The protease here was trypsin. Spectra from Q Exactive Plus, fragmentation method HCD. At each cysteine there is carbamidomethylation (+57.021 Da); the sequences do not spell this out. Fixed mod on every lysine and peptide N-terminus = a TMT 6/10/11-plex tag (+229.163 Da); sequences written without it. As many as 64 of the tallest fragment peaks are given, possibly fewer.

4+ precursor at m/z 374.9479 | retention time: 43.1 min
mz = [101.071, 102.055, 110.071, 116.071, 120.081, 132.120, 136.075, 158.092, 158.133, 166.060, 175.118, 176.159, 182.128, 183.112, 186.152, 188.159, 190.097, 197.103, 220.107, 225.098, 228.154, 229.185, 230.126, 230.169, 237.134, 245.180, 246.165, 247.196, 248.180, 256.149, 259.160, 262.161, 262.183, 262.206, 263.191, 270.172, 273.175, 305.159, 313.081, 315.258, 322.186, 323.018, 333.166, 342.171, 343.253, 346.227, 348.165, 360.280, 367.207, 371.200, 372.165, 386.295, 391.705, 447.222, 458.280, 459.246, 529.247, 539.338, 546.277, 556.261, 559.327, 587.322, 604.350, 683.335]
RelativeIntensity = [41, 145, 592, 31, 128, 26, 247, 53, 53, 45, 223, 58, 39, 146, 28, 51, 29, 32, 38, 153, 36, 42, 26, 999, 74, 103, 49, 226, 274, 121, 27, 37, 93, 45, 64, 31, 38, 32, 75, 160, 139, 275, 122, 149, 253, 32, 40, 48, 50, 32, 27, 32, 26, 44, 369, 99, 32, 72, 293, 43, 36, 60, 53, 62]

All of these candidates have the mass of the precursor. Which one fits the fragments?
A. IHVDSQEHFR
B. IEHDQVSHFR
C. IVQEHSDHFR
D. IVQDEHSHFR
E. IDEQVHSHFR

Answer: E

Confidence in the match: high
Peak annotations:
| m/z | ion |
|---|---|
| 175.118 | y1 |
| 322.186 | y2 |
| 459.246 | y3 |
| 230.126 | y3++ |
| 546.277 | y4 |
| 683.335 | y5 |
| 342.171 | y5++ |
| 391.705 | y6++ |
| 343.253 | b1 |
| 458.280 | b2 |
| 587.322 | b3 |
| 158.092 | y1-NH3 |
| 305.159 | y2-NH3 |
| 529.247 | y4-NH3 |
| 333.166 | y5-H2O++ |
| 447.222 | y7-NH3++ |
| 315.258 | a1 |
| 559.327 | a3 |
| 197.103 | internal HS-CO |
| 225.098 | internal HS |
| 237.134 | internal VH |
| 372.165 | internal SHF |
| 101.071 | imm. Q |
| 102.055 | imm. E |
| 110.071 | imm. H |
| 120.081 | imm. F |
| 230.169 | cleaved tag |